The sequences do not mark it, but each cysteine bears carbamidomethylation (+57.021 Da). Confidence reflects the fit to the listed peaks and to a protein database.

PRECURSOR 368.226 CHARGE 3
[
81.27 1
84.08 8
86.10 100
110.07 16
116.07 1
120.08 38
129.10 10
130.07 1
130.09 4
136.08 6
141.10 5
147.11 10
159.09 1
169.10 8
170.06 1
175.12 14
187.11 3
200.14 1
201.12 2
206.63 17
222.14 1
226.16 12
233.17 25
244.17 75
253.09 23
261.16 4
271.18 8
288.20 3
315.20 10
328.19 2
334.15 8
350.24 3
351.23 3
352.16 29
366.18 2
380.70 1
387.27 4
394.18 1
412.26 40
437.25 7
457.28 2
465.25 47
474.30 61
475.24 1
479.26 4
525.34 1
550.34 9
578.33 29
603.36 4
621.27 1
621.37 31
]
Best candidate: HDVLLLPAPK
P(correct): 0.99
Modifications: none
Bond coverage: 8 of 9
Protein match: Dolichyl-diphosphooligosaccharide--protein glycosyltransferase subunit WBP1 (SMACR_01348, A0A8S8ZQY6)
Protein positions: 153-162
Organism: Sordaria macrospora
Peak annotations:
[
81.27 1 (n/a)
84.08 8 (imm K-NH3)
86.10 100 (imm L/I)
110.07 16 (imm H)
116.07 1 (n/a)
120.08 38 (n/a)
129.10 10 (y_1-H2O)
130.07 1 (n/a)
130.09 4 (y_1-NH3)
136.08 6 (n/a)
141.10 5 (internal-PA-CO)
147.11 10 (y_1)
159.09 1 (n/a)
169.10 8 (internal-PA)
170.06 1 (n/a)
175.12 14 (n/a)
187.11 3 (n/a)
200.14 1 (n/a)
201.12 2 (n/a)
206.63 17 (y_4 2+)
222.14 1 (n/a)
226.16 12 (y_2-H2O)
233.17 25 (n/a)
244.17 75 (y_2)
253.09 23 (b_2)
261.16 4 (n/a)
271.18 8 (n/a)
288.20 3 (n/a)
315.20 10 (y_3)
328.19 2 (internal-DVL)
334.15 8 (b_3-H2O)
350.24 3 (n/a)
351.23 3 (n/a)
352.16 29 (b_3)
366.18 2 (n/a)
380.70 1 (n/a)
387.27 4 (n/a)
394.18 1 (n/a)
412.26 40 (y_4)
437.25 7 (a_4)
457.28 2 (n/a)
465.25 47 (b_4)
474.30 61 (y_9-H2O 2+)
475.24 1 (n/a)
479.26 4 (n/a)
525.34 1 (y_5)
550.34 9 (a_5)
578.33 29 (b_5)
603.36 4 (n/a)
621.27 1 (n/a)
621.37 31 (n/a)
]

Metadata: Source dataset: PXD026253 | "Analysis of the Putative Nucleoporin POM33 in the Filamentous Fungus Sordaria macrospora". The origin of the sample is Sordaria macrospora. Sample conditions: material: mycelium; medium: biomalt maize medium (BMM), liquid; time: 3 days growth; extract: anti-TagRFP-T pulldown, in-gel tryptic digest. Digestion: trypsin. What were the spectra measured on? Q Exactive HF. Peaks come from MaxQuant's processed lists, in which most multiply charged fragments are given as 1+.